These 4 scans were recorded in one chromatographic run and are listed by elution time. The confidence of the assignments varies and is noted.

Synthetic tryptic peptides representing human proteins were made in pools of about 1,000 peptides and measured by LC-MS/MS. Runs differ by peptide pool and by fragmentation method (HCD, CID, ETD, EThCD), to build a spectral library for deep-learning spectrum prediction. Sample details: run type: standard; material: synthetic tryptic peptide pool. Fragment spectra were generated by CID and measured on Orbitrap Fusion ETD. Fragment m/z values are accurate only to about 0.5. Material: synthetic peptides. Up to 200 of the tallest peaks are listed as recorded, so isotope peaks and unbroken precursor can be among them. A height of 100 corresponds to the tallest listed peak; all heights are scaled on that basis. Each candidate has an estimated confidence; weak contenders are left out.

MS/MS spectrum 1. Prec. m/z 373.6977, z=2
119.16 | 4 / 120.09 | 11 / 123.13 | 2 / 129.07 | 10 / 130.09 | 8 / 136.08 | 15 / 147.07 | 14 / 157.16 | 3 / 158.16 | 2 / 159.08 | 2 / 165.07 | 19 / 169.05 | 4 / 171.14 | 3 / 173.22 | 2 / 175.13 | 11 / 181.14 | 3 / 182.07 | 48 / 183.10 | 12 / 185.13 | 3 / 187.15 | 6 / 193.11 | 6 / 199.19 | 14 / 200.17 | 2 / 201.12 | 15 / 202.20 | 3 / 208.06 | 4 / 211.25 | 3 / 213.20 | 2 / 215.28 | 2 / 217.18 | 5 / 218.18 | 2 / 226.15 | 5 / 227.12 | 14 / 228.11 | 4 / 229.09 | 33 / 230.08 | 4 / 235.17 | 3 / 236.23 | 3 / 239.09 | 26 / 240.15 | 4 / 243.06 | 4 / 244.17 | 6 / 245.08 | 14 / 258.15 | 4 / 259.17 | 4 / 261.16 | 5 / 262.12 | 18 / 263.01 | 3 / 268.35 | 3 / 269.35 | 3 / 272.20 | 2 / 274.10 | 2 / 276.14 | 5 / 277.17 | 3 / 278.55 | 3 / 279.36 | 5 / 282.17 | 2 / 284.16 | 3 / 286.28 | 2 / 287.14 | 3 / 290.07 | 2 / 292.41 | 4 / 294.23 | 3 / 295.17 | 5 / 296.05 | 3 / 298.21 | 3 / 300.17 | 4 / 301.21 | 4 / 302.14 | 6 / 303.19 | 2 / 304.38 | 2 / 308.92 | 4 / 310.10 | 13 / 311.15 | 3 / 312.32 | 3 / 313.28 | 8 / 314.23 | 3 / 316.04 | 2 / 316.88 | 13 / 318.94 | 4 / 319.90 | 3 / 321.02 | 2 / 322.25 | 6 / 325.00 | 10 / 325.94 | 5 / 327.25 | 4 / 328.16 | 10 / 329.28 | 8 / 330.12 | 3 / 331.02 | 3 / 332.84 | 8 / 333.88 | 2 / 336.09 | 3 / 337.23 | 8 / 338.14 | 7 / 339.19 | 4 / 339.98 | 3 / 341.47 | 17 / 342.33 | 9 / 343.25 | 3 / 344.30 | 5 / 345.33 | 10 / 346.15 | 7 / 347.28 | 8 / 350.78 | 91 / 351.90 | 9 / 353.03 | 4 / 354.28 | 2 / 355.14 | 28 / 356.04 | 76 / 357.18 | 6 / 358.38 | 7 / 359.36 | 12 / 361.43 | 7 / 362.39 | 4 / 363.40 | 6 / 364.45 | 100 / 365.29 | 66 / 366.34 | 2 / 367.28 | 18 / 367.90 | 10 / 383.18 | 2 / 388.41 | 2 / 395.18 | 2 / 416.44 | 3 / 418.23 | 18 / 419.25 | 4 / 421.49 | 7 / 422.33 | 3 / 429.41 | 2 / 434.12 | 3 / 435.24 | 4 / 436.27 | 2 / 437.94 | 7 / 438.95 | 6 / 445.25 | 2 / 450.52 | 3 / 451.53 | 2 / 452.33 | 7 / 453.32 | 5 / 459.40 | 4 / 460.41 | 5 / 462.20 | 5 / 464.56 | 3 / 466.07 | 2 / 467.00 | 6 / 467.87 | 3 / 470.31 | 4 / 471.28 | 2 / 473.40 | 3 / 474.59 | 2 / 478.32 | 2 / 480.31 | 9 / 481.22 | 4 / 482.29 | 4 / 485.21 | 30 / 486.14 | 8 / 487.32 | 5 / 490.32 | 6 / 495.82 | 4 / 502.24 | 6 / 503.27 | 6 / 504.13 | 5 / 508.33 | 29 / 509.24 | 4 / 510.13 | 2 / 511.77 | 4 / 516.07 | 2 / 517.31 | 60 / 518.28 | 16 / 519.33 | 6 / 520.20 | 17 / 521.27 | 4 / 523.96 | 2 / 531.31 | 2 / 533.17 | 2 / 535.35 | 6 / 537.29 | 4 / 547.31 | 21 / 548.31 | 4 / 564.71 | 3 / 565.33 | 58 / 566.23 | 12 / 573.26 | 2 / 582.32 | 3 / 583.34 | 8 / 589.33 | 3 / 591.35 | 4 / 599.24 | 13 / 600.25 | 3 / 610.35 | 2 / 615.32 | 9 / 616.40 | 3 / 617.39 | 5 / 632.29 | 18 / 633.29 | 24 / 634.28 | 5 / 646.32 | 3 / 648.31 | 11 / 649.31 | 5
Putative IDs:
  IIHGSGY, probability 98%
Marked peaks: y1 182.07, y2 239.09, y5 520.20, y6 633.29, b2 227.12, b5 508.33, b6 565.33, y6-H2O 615.32, b6-H2O 547.31, a2 199.19, precursor-H2O++ 364.45, imm Y 136.08, b5 isotope 509.24, y5 isotope 521.27, b6-H2O isotope 548.31, b6 isotope 566.23, y6-H2O isotope 616.40, y6 isotope 634.28

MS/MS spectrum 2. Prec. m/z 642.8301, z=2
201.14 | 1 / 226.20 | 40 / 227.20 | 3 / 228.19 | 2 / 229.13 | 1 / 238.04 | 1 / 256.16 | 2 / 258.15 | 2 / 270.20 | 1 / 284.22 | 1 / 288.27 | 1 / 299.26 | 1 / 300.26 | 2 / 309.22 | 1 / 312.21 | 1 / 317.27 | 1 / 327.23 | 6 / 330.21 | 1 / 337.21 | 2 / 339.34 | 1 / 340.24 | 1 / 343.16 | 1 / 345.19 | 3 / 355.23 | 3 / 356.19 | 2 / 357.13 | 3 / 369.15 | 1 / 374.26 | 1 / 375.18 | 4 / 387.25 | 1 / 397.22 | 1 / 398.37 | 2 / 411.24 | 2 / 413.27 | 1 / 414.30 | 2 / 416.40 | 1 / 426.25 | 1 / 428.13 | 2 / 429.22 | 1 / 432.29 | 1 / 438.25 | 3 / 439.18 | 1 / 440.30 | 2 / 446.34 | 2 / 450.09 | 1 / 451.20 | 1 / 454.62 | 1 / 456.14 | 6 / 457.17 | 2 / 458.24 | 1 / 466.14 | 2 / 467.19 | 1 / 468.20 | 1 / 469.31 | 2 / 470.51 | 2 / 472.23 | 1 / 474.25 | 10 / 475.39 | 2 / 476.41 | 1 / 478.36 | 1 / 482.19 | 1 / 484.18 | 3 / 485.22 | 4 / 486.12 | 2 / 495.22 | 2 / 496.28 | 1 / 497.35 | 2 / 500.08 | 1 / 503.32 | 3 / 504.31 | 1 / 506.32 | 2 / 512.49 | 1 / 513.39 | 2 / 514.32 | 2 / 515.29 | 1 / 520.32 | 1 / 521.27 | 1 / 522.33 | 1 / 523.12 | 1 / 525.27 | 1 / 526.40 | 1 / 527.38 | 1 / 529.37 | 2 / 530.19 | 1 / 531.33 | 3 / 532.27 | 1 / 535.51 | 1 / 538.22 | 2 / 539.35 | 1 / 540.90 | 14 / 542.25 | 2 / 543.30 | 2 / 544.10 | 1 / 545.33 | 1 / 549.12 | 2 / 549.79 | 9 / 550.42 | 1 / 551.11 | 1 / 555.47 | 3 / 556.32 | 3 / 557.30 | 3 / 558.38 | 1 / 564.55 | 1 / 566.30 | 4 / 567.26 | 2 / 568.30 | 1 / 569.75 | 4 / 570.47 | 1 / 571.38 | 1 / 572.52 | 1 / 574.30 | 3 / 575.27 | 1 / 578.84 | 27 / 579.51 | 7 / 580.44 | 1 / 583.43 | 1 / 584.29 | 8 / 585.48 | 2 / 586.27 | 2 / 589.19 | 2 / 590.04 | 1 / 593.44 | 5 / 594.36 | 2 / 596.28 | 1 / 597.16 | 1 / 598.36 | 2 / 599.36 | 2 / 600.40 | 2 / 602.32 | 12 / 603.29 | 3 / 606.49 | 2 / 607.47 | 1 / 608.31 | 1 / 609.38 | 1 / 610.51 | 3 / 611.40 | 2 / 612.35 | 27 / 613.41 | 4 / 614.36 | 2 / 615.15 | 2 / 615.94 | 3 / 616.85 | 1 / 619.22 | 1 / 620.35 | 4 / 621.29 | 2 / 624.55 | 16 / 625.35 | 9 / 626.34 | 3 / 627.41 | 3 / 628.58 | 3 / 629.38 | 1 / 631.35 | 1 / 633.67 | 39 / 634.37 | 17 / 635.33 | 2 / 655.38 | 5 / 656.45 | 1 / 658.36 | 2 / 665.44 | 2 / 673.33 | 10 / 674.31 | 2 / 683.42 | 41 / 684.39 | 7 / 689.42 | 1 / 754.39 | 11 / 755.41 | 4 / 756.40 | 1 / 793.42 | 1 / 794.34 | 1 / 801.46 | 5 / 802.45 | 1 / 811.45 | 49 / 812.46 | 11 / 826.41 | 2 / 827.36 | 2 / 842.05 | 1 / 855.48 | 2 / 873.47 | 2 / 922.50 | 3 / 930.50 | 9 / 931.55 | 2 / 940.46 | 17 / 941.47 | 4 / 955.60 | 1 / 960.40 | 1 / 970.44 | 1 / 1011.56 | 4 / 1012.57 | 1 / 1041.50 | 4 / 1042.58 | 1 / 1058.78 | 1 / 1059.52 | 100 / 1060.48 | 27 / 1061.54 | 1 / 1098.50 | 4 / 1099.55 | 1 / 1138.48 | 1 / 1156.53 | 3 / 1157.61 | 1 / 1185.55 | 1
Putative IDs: unassigned

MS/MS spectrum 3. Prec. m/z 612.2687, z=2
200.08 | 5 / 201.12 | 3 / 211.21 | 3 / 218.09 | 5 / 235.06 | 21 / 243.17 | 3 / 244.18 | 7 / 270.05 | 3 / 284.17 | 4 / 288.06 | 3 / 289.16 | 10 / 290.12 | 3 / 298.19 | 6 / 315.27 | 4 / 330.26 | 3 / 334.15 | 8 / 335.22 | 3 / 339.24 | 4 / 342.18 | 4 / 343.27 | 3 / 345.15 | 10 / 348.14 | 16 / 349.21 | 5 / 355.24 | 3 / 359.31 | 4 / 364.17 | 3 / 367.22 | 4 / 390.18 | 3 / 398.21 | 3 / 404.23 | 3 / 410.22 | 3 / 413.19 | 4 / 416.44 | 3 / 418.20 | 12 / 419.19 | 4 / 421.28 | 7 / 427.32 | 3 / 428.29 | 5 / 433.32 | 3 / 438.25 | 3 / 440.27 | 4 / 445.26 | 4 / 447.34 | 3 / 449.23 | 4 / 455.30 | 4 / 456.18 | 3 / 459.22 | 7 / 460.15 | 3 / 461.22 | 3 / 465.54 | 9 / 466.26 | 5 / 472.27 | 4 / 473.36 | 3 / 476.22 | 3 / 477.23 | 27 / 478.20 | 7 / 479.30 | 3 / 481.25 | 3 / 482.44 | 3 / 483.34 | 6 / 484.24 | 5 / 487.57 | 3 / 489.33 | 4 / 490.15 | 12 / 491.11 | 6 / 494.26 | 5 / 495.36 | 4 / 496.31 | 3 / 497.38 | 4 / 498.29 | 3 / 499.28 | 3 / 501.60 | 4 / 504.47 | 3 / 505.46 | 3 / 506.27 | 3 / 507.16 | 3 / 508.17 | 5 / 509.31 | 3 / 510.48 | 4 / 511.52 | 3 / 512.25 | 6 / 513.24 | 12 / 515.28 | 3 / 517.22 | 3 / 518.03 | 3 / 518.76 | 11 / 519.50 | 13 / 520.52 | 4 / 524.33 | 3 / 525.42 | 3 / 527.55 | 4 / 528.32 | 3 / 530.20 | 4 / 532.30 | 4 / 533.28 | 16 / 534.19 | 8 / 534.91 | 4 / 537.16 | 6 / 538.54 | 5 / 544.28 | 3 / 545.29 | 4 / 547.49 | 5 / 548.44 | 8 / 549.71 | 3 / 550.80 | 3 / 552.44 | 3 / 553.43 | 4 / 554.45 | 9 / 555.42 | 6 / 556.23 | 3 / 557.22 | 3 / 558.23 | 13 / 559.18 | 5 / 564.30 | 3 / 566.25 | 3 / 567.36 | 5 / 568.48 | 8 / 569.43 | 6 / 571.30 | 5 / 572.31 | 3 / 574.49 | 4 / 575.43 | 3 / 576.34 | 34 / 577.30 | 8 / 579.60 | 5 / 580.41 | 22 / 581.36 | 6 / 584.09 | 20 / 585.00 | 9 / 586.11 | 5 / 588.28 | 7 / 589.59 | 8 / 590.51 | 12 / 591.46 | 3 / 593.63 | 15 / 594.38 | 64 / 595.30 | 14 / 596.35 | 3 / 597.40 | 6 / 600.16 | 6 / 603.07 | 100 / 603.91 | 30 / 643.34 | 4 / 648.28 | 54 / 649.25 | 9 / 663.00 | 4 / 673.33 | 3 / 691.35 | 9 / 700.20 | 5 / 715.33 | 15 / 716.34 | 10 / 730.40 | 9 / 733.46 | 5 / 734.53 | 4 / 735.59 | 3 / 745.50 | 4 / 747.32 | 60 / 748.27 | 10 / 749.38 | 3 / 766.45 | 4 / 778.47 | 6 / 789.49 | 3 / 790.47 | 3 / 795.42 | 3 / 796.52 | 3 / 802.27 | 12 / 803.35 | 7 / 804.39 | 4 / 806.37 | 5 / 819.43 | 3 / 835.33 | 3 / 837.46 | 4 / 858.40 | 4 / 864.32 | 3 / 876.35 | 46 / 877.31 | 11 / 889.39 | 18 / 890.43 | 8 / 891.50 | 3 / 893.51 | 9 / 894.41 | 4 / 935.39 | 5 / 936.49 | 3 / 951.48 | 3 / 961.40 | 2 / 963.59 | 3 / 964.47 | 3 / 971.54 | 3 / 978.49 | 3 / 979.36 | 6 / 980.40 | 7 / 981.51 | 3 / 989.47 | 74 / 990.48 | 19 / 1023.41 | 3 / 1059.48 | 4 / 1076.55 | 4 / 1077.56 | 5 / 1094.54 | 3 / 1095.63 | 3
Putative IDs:
  SM[Oxidation]LEVDDEGGR, probability 99%
Marked peaks: y3 289.16, y4 418.20, y5 533.28, y6 648.28, y7 747.32, y8 876.35, y9 989.47, b2 235.06, b3 348.14, b4 477.23, b5 576.34, b6 691.35, b7 806.37, b8 935.39, y5-H2O 515.28, y8-H2O 858.40, b4-H2O 459.22, b5-H2O 558.23, b6-H2O 673.33, a4 449.23, precursor-H2O++ 603.07, y4 isotope 419.19, b4 isotope 478.20, b5-H2O isotope 559.18, b5 isotope 577.30, y6 isotope 649.25, y7 isotope 748.27, y8 isotope 877.31, b8 isotope 936.49, y9 isotope 990.48

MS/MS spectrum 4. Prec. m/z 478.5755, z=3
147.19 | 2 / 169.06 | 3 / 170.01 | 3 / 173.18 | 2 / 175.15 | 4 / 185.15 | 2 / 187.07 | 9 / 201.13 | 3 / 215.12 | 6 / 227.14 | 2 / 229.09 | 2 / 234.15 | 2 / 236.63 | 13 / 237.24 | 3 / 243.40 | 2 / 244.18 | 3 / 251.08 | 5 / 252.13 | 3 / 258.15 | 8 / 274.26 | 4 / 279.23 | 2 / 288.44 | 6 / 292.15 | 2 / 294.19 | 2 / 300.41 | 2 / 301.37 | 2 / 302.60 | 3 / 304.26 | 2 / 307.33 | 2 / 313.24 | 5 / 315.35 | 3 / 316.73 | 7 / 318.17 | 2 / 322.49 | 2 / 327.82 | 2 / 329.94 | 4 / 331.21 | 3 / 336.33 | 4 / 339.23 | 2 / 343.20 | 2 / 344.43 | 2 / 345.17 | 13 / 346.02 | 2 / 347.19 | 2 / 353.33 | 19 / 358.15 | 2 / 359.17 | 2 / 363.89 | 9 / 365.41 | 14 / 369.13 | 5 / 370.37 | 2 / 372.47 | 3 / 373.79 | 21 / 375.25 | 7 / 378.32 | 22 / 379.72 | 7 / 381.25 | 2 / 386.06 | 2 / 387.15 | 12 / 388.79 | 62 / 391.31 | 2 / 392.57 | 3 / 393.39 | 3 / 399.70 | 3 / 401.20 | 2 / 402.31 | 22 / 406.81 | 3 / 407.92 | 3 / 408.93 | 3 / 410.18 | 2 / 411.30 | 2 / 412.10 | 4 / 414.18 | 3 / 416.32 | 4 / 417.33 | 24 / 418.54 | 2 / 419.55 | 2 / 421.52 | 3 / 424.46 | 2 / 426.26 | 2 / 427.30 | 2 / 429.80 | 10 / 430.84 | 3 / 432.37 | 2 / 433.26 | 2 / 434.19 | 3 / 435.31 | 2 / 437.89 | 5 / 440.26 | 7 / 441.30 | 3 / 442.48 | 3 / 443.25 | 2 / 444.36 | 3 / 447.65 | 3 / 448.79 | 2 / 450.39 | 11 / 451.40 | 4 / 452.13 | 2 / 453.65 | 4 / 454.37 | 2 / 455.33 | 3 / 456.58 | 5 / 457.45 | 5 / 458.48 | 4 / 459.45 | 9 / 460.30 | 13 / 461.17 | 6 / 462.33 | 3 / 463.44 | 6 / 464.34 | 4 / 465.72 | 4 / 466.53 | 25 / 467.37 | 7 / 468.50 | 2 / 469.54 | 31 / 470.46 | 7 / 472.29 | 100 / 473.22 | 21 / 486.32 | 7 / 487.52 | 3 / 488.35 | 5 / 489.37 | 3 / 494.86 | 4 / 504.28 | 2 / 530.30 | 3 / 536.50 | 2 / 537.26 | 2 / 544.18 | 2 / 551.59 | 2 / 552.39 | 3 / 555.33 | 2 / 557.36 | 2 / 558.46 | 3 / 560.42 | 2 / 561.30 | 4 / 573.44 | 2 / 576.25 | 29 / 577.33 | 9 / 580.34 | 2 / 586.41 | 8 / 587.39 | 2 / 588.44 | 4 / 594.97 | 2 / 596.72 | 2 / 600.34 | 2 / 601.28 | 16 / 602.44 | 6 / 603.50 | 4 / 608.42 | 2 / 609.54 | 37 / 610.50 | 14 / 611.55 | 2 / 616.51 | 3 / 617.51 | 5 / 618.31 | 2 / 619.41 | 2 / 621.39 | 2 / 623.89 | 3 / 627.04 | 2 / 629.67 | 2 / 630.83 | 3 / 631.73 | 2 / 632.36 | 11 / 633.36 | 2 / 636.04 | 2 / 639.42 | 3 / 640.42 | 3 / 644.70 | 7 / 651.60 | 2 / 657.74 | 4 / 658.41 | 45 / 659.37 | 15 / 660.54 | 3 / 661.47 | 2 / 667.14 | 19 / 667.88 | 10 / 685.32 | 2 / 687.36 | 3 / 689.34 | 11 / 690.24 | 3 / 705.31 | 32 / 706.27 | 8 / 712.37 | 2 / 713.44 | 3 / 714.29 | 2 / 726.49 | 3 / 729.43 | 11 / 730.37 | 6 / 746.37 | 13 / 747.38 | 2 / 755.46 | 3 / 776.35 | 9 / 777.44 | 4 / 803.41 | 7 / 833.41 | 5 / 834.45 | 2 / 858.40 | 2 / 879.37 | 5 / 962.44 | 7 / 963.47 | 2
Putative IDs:
  [Delta:H(2)C(2)]-HSPEVEAGEPSLR, probability 80%
  something unlisted, probability 20%
Marked peaks: y1 175.15, y3 375.25, y4 472.29, y4++ 236.63, y5 601.28, y6 658.41, y7 729.43, y7++ 365.41, y8++ 429.80, b2 251.08, b5 576.25, b6 705.31, b6++ 353.33, b7 776.35, b7++ 388.79, b8 833.41, b8++ 417.33, b9 962.44, y4 isotope 473.22, b5 isotope 577.33, y5 isotope 602.44, y6 isotope 659.37, b6 isotope 706.27, y7 isotope 730.37, b7 isotope 777.44, b8 isotope 834.45, b9 isotope 963.47